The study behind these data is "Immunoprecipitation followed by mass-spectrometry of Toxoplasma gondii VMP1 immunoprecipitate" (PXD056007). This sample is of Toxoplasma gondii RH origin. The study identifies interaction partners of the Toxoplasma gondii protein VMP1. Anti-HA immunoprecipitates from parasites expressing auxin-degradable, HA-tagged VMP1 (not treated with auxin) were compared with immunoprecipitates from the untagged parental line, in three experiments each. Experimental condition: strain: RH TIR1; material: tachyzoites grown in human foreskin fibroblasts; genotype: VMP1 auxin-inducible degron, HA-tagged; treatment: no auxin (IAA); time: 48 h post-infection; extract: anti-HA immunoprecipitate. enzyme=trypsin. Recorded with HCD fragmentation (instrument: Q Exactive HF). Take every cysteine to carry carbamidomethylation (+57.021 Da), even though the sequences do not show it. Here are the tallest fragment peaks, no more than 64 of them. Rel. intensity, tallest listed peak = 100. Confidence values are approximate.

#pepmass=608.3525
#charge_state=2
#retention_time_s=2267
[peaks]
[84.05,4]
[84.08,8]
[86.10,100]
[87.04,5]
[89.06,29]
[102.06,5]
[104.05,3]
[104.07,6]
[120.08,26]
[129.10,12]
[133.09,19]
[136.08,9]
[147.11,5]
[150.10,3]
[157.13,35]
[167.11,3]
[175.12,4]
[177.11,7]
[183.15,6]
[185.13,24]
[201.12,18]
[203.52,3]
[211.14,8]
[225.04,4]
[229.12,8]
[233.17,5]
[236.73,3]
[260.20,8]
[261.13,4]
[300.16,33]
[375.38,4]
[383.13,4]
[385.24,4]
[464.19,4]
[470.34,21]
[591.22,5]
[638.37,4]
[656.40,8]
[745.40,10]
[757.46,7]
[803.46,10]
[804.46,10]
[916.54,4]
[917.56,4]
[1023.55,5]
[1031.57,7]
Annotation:
84.08 K-NH3 immonium
86.10 L/I immonium
120.08 F immonium
129.10 y1-H2O
147.11 y1
157.13 a2
183.15 int. PL-CO
185.13 b2
201.12 int. DL-CO
211.14 int. PL
229.12 int. DL
260.20 y2
300.16 b3
470.34 y4
656.40 y6
803.46 y7
916.54 y8
1031.57 y9
First choice: LADLFS(fo)APLLK [90%]
Chemical formula: C58H94N12O16
Calculated mass: 1214.6911 Da
Explained intensity: 66%